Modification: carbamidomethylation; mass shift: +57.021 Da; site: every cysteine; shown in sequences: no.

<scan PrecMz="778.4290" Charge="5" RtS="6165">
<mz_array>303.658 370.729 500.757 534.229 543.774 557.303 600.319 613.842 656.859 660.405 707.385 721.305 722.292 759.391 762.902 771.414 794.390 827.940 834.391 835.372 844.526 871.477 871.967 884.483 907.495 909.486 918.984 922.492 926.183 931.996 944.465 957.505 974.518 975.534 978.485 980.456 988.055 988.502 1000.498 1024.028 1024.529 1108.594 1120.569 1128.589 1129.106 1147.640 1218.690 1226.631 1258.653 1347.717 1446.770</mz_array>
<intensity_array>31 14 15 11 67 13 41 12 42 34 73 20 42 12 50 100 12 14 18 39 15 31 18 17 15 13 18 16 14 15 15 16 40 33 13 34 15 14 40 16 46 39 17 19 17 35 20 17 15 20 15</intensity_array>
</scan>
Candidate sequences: {"SLQKETAQNILIVGHGATLTASIQTLLGCEPAQLRR": "fairly confident"}
Modifications: only the fixed ones
Formula: C167H287N51O53S
Explained intensity: 48%
Cleavages seen: 13 of 35
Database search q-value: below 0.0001
Protein's organism: Streptococcus mutans
Precursor neutral mass: 3887.109 Da
Annotated peaks:
771.414: y13(2+)
707.385: y12(2+)
543.774: y9(2+)
762.902: y13-17(2+)
656.859: y11(2+)
600.319: y10(2+)
1000.498: b9
1108.594: b22-18(2+)
871.477: y15(2+)
1128.589: y21(2+)
871.967: b17-18(2+)
957.505: y17(2+)
922.492: b18-18(2+)
988.055: b19(2+)
500.757: b9(2+)
827.940: y14(2+)
370.729: y6(2+)
557.303: b10(2+)
613.842: b11(2+)

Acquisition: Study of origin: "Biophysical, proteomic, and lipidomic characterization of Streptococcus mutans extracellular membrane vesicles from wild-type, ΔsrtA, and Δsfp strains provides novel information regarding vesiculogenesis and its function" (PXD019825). The sample derives from Streptococcus mutans serotype C. Digestion: trypsin. Data were collected on Q Exactive HF.